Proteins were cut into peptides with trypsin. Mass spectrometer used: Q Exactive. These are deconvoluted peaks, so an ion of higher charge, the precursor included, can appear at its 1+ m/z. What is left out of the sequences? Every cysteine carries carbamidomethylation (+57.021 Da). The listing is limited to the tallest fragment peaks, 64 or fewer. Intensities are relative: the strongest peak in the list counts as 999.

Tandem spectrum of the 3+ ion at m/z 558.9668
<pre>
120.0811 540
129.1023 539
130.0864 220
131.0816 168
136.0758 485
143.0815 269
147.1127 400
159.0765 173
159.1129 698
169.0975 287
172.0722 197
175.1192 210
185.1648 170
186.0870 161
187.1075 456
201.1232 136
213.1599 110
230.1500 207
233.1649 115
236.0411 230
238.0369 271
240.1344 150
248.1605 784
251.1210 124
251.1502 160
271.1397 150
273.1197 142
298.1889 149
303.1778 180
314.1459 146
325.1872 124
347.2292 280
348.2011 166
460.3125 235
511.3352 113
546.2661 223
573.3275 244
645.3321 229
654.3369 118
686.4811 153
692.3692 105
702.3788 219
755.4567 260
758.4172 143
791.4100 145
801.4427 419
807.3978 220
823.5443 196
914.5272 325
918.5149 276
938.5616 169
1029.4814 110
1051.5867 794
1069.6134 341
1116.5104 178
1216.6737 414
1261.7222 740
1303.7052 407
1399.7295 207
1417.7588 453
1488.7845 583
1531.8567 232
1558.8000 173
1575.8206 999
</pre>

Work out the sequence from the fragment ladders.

The precursor ion (m/z 558.9668, charge 3+) has a neutral mass of 1673.879 Da.

y ions: C-terminus first, starting mass water plus a proton (19.018):
y1 147.1127: +128.0949 = K
y2 248.1605: +101.0478 = T
y3 347.2292: +99.0687 = V
y4 460.3125: +113.0833 = L/I
y6 686.4811: +226.1686 = possibly L/I + L/I
y7 823.5443: +137.0632 = H
y8 938.5616: +115.0173 = D
y9 1069.6134: +131.0518 = M
y10 1216.6737: +147.0603 = F
y11 1303.7052: +87.0315 = S
y12 1417.7588: +114.0536 = N
y13 1488.7845: +71.0257 = A
y14 1575.8206: +87.0361 = S
Whole peptide (MH+) minus the last y ion: 99.07 = V

Partial sequence: VSANSFMDH<226.1686>LVTK. Each L may be isoleucine.

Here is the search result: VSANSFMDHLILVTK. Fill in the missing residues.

226.1686 Da is LI, whose residues add up to 226.168.
Calculated mass 1673.881 Da; observed 1673.879 Da.

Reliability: 0.99
Peak annotations:
m/z 120.0811: immonium F
m/z 129.1023: y1-H2O
m/z 130.0864: y1-NH3
m/z 131.0816: internal SA-CO
m/z 147.1127: y1
m/z 159.0765: internal SA
m/z 159.1129: a2
m/z 169.0975: b2-H2O
m/z 185.1648: internal LV-CO
m/z 186.0870: internal AN
m/z 187.1075: b2
m/z 201.1232: internal VT
m/z 213.1599: internal LV
m/z 230.1500: a3
m/z 240.1344: b3-H2O
m/z 248.1605: y2
m/z 251.1502: internal HL
m/z 273.1197: internal SAN
m/z 347.2292: y3
m/z 460.3125: y4
m/z 686.4811: y6
m/z 823.5443: y7
m/z 938.5616: y8
m/z 1051.5867: y9-H2O
m/z 1069.6134: y9
m/z 1216.6737: y10
m/z 1303.7052: y11
m/z 1399.7295: y12-H2O
m/z 1417.7588: y12
m/z 1488.7845: y13
m/z 1558.8000: y14-NH3
m/z 1575.8206: y14